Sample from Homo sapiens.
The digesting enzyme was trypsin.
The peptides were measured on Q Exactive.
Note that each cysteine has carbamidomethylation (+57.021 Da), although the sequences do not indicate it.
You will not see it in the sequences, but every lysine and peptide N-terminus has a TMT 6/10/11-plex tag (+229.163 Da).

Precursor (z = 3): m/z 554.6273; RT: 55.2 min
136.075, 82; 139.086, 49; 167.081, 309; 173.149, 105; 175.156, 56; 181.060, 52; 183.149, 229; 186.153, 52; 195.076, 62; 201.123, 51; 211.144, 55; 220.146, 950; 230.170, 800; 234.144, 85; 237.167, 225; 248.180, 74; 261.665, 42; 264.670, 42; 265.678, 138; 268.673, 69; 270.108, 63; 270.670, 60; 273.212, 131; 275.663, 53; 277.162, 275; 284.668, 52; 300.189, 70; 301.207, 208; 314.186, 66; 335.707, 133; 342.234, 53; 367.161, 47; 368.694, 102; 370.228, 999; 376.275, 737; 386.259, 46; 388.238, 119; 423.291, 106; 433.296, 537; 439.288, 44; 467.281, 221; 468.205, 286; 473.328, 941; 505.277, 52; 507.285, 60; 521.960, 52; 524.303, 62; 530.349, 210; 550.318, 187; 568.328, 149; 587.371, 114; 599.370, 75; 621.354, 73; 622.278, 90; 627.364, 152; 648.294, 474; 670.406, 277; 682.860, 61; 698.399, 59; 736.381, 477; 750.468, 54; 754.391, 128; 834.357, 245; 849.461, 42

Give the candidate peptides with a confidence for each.
1. AS[Phospho]PPGDLQNPK - 99%

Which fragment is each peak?
230.170 (tag ion), 237.167 (y2^2), 270.108 (internal PGD), 273.212 (a1), 301.207 (b1), 367.161 (internal PPGD), 370.228 (b2-H3PO4), 376.275 (y1), 467.281 (b3-H3PO4), 468.205 (b2), 473.328 (y2), 587.371 (y3), 621.354 (b5-H3PO4), 698.399 (y4-NH3), 736.381 (b6-H3PO4), 834.357 (b6), 849.461 (b7-H3PO4)

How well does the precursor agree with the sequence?
That is an error of +0.6 ppm, since the calculated m/z is 554.6270.

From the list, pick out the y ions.
y1, y2 and y3.

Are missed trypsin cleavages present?
Missed sites: 0.

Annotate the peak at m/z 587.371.
m/z 587.371 is labelled y3, which refers to the last 3 residues (NPK), charge 1+.